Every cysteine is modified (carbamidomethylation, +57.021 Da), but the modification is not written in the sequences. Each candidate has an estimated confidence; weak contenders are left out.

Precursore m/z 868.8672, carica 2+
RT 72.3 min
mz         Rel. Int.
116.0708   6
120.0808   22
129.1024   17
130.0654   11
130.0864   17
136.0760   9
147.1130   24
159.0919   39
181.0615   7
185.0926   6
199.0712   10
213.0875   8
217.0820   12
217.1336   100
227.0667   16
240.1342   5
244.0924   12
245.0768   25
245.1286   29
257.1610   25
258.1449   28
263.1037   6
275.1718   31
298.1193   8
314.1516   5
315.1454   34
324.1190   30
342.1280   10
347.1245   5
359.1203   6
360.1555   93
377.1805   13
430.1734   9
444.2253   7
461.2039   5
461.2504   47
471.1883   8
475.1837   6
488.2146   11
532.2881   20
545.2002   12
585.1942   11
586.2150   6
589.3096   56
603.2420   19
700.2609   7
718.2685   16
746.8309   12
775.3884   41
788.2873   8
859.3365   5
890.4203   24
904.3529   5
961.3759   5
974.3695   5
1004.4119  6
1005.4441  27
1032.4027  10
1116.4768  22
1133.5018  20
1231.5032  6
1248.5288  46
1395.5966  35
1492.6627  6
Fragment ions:
147.1130: y(1)
275.1718: y(2)
461.2504: y(3)
532.2881: y(4)
589.3096: y(5)
775.3884: y(6)
890.4203: y(7)
1005.4441: y(8)
1133.5018: y(9)
1248.5288: y(10)
1395.5966: y(11)
1492.6627: y(12)
746.8309: y(12)²⁺
245.0768: b(2)
342.1280: b(3)
129.1024: y(1)-H2O
130.0864: y(1)-NH3
257.1610: y(2)-H2O
258.1449: y(2)-NH3
444.2253: y(3)-NH3
1116.4768: y(9)-NH3
1231.5032: y(10)-NH3
227.0667: b(2)-H2O
324.1190: b(3)-H2O
471.1883: b(4)-H2O
586.2150: b(5)-H2O
217.0820: a(2)
185.0926: internal-DP-CO
213.0875: internal-DP
217.1336: internal-PF-CO
244.0924: internal-DQ
245.1286: internal-PF
263.1037: internal-FD
315.1454: internal-WQ
359.1203: internal-DQD
360.1555: internal-DPF
430.1734: internal-DWGA
475.1837: internal-DPFD
488.2146: internal-PFDQ
545.2002: internal-QDDW
603.2420: internal-PFDQD
718.2685: internal-PFDQDD
120.0808: immonium F
159.0919: immonium W
Match: EDPFDQDDWGAWQK
Posterior probability: 99%
Mods: none | Elemental formula: C78H101N19O27 | Monoisotopic mass: 1735.7114 Da | Precursor mass error: +4.8 ppm | Share of listed intensity explained: 88%

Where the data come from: Sample species: Homo sapiens. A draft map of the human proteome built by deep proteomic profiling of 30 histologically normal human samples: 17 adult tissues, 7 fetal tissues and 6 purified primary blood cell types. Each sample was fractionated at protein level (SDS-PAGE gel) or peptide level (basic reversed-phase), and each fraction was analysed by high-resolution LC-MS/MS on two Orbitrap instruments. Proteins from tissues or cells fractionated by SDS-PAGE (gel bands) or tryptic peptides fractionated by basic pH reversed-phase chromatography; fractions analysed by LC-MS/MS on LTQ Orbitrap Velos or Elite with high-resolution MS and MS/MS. Fragmentation technique: HCD.